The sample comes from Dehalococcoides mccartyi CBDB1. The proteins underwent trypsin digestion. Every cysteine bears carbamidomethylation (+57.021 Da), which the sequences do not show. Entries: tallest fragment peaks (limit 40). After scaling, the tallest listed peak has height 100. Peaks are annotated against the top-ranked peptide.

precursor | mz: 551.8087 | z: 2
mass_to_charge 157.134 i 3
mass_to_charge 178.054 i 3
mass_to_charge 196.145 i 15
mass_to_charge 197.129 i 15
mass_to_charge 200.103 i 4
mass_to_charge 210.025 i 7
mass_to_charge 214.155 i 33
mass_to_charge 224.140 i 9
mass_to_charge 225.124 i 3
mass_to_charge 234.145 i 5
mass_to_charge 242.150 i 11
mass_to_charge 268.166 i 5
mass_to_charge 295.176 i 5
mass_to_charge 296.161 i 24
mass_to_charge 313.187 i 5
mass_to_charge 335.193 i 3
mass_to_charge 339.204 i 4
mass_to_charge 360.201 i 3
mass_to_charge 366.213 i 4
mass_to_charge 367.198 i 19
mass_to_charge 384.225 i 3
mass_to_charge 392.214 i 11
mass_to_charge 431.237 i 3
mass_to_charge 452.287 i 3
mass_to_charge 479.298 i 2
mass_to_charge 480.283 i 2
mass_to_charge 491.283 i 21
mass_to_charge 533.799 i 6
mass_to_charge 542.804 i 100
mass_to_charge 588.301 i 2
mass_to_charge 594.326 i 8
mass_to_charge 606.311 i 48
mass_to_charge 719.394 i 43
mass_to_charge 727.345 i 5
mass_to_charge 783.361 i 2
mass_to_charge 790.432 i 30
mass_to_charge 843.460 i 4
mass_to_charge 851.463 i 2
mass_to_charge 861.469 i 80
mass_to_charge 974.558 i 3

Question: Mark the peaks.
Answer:
214.155  a2
224.140  b2-H2O
225.124  b2-NH3
234.145  y2
242.150  b2
295.176  b3-H2O
296.161  b3-NH3
313.187  b3
335.193  y3
360.201  y7 2+
366.213  b4-H2O
367.198  b4-NH3
384.225  b4
392.214  y4
431.237  y9 2+
479.298  b5-H2O
480.283  b5-NH3
491.283  y5
542.804  precursor-H2O 2+
588.301  y6-H2O
594.326  b6-H2O
606.311  y6
719.394  y7
790.432  y8
843.460  y9-H2O
851.463  b9-H2O
861.469  y9
974.558  y10

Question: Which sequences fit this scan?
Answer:
  QIAAIDVGTSK, probability 99%

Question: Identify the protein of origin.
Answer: Cell division protein FtsA (CVH13_00726, A0A2J1DYC1), residues 5 to 15; number of other genes with the same peptide: 1.